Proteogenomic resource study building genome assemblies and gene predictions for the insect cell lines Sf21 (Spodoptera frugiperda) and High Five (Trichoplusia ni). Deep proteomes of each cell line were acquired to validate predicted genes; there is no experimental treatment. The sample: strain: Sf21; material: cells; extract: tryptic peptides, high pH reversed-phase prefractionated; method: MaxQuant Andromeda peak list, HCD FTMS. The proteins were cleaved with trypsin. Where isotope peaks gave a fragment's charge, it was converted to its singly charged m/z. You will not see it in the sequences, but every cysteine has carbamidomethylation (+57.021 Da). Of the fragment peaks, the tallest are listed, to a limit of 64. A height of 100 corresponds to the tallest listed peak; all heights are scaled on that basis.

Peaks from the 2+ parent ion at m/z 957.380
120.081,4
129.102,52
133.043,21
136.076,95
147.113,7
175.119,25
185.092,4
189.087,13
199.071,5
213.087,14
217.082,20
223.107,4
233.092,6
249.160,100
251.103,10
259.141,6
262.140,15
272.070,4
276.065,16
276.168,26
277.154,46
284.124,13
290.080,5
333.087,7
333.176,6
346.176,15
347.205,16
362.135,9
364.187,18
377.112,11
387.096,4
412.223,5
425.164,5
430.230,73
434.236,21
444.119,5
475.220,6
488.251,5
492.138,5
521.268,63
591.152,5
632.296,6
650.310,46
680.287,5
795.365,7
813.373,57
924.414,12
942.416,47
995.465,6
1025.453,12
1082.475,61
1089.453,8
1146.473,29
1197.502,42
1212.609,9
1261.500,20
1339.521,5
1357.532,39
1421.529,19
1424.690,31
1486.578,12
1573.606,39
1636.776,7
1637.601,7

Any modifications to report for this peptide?
Yes, the peptide carries oxidation on M8.

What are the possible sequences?
1) LYSECDGM[Oxidation]EYESSATR 99%

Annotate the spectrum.
* 133.043 = immonium C(cam)
* 136.076 = immonium Y
* 175.119 = y1
* 189.087 = internal SE-CO
* 199.071 = internal SE-H2O
* 217.082 = internal SE
* 223.107 = internal YS-CO
* 233.092 = internal YS-H2O
* 249.160 = a2
* 251.103 = internal YS
* 259.141 = b2-H2O
* 272.070 = internal EC-H2O
* 276.065 = internal CD
* 276.168 = y2
* 277.154 = b2
* 290.080 = internal EC
* 333.087 = internal CDG
* 346.176 = b3-H2O
* 347.205 = y3
* 364.187 = b3
* 377.112 = internal SEC
* 434.236 = y4
* 475.220 = b4-H2O
* 492.138 = internal SECD
* 521.268 = y5
* 632.296 = y6-H2O
* 650.310 = y6
* 795.365 = y7-H2O
* 813.373 = y7
* 924.414 = y8-H2O
* 942.416 = y8
* 1025.453 = y9-CH4SO
* 1082.475 = y10-CH4SO
* 1089.453 = y9
* 1146.473 = y10
* 1197.502 = y11-CH4SO
* 1261.500 = y11
* 1357.532 = y12-CH4SO
* 1421.529 = y12
* 1486.578 = y13-CH4SO
* 1573.606 = y14-CH4SO
* 1637.601 = y14

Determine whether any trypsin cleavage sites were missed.
Zero missed sites.

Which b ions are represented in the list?
b2 and b3.

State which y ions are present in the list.
y1, y2, y3, y4, y5, y6, y7, y8, y9, y10, y11, y12 and y14.

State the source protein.
SFRICE_001865 (SFRICE_001865, A0A2H1WQT0, Spodoptera frugiperda), residues 302 to 317; the same sequence is also encoded elsewhere (other genes: 3).